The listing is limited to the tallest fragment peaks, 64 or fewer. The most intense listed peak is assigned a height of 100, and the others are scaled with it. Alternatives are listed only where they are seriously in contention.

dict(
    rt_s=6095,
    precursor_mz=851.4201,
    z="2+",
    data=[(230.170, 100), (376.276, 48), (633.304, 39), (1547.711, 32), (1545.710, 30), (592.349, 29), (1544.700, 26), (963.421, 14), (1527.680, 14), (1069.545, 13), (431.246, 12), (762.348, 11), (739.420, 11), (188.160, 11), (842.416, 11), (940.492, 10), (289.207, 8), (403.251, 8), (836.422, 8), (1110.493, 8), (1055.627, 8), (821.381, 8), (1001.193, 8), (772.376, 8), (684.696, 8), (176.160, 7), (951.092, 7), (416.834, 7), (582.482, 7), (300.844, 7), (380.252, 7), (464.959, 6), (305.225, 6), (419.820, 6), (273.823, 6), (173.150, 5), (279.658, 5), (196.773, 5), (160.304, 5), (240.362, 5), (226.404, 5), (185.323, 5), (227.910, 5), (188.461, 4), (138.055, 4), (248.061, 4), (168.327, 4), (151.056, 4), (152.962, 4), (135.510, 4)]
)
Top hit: [TMT6plex]-SNSDESNFSEK[TMT6plex] [0.99]
PTMs: a TMT 6/10/11-plex tag on the N-terminus and a TMT 6/10/11-plex tag on K11 | Elemental formula: C65[13C]8H114N16[15N]2O28 | Mass error: -0.2 ppm | Intensity explained: 52% | Bond coverage: 6 of 10 | Protein's organism: Homo sapiens | Precursor neutral mass: 1700.826 Da | Order taken from the database: S1-N2, S3-D4, S6-N7, S9-E10
What each peak is:
- 230.170: tag ion
- 289.207: a1
- 376.276: y1
- 403.251: a2
- 431.246: b2
- 592.349: y3
- 633.304: b4
- 739.420: y4
- 762.348: b5
- 842.416: parent-H2O++
- 940.492: y6
- 963.421: b7
- 1069.545: y7
- 1110.493: b8

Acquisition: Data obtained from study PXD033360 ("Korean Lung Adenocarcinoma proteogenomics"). Organism(s): Homo sapiens. The proteins had been digested by trypsin. These are HCD spectra acquired on Q Exactive.